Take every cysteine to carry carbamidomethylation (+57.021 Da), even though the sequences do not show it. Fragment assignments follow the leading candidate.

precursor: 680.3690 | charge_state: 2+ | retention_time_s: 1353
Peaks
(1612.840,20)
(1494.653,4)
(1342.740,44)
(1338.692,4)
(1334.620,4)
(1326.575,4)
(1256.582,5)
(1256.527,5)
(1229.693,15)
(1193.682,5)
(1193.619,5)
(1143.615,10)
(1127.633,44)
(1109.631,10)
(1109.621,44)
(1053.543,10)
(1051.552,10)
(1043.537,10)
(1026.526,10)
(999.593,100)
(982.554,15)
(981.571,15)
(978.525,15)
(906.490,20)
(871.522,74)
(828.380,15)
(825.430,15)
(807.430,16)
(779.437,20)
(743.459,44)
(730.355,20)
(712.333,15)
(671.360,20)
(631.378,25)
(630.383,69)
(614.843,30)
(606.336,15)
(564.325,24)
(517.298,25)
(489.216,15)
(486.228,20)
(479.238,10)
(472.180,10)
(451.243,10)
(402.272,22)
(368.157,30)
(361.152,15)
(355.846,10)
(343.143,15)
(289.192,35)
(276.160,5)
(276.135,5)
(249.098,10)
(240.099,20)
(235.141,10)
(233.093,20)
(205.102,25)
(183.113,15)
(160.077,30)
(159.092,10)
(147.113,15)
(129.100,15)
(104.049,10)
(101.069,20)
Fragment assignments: y1 +K (147.11) | y3 +AA (289.19) | y4 +I (402.27) | y5 +D (517.30) | y6 +L (630.38) | y7 +L (743.46) | y8 +Q (871.52) | y9 +Q (999.59) | y10 +Q (1127.63) | y10(2+) (564.33) | y11(2+) +T (614.84) | b2 +MT (233.09) | b3 +Q (361.15) | b4 +Q (489.22) | b6 +QL (730.36) | y9-H2O (981.57) | y9-NH3 (982.55) | y10-H2O (1109.63) | y11-NH3(2+) (606.34) | b3-H2O (343.14) | b4-NH3 (472.18) | b6-H2O (712.33) | b7-H2O (825.43) | b9-H2O (1053.54) | a2 (205.10) | prec-H2O(2+) (671.36) | internal-TQQQ (486.23) | imm Q (101.07)
Possible identities: {"MTQQQLLDIAAK": "99%"}
Modified residues: none | Calculated monoisotopic mass: 1358.7228 Da | Intensity explained: 60% | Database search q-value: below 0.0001 | Neutral mass: 1358.723 Da

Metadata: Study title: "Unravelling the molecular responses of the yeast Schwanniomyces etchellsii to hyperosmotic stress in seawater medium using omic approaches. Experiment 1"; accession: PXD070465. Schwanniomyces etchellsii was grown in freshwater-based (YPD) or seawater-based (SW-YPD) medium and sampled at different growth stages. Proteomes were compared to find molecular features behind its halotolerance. Experimental condition: organism: Schwanniomyces etchellsii; strain: CECT 11406; material: yeast cells. The protein sample was treated with trypsin for digestion. Acquisition was done on TripleTOF 6600+.